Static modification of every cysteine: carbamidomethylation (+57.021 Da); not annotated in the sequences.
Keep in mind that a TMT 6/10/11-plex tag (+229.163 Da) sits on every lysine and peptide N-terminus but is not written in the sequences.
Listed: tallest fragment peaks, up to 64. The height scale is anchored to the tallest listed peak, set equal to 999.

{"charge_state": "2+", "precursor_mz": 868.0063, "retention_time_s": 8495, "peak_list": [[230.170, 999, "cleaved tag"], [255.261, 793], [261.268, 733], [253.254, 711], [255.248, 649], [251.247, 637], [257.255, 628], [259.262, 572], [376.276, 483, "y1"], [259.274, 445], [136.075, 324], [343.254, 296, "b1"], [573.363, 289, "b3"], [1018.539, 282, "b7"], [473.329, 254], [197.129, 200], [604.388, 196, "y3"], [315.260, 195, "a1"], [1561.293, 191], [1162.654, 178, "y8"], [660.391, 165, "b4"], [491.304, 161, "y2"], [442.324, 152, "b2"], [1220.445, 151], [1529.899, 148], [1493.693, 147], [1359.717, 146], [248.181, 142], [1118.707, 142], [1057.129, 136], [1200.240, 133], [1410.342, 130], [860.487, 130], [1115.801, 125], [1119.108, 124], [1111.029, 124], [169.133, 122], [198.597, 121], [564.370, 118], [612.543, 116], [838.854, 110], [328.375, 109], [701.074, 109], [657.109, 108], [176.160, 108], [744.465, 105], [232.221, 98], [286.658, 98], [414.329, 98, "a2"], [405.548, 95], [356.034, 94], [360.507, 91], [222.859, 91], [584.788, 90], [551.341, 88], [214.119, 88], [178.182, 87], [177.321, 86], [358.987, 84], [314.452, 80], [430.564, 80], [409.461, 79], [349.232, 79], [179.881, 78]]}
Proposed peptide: LVMSTQEILDK
Confidence in the match: 0.99
Runners-up: -
Modifications: only the fixed ones
Molecular formula: C71[13C]8H137N15[15N]2O23S
Monoisotopic mass: 1734.0003 Da
Precursor mass error: -1.3 ppm
Explained intensity: 25%
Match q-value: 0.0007
Observed mass: 1733.998 Da
Stretches of unproven order: T5-E7

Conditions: The specimen is from Mytilus galloprovincialis. Conditions of this sample: material: oocytes; multiplexed conditions: seawater control, DMSO 1.5 M, ethylene glycol 1.5 M, each cryoprotectant with flash freezing or monitored slow freezing; fraction: 5. The proteins had been digested by trypsin. Instrument: LTQ Orbitrap Elite.